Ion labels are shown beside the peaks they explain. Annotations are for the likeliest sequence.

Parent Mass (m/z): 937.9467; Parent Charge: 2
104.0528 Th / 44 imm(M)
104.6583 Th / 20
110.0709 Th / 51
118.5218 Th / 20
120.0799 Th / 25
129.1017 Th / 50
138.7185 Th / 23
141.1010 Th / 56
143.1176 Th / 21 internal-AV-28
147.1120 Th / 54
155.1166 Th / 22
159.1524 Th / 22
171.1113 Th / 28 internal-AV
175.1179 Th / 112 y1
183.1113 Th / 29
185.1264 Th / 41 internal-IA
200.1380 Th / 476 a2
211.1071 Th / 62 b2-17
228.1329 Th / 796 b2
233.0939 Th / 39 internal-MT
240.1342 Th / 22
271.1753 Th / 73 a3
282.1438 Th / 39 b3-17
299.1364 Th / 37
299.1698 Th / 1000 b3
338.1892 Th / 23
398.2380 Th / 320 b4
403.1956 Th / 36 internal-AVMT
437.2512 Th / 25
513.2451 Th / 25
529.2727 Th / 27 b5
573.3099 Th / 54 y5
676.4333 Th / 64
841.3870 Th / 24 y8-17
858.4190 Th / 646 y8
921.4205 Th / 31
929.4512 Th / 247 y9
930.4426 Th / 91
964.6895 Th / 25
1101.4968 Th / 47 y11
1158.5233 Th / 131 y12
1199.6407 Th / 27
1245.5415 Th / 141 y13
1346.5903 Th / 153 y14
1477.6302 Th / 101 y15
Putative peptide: NIAVMTSGGDAPGMNANVR
Conf.: secure
Molecular formula: C75H127N25O27S2
Calculated mass: 1873.8775 Da
Precursor error: +0.7 ppm
Intensity explained: 86%
Cleavages seen: 11 of 18
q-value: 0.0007
Source protein: ATP-dependent 6-phosphofructokinase (DASC09_037790, A0AAV5QP62)
Location: 191-209
Measured neutral mass: 1873.879 Da
Order taken from the database: N1-I2, G9-D10, P12-M14, N15-V18

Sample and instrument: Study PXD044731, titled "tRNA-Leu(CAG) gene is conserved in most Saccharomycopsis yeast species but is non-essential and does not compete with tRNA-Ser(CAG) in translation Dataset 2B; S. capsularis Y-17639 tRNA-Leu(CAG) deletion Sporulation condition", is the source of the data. Origin (species): Saccharomycopsis capsularis. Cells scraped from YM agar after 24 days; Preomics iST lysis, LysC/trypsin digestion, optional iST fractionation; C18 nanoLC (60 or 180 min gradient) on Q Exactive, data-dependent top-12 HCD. Recorded for this sample: strain: NRRL Y-17639; genotype: tRNA-Leu(CAG) deletion; material: cells; treatment: sporulation condition; medium: YM agar; time: 24 days at 25 °C. Digest: trypsin. Data were collected on Q Exactive. Processing: isotope clusters collapsed and converted to charge 1; other peaks left as measured.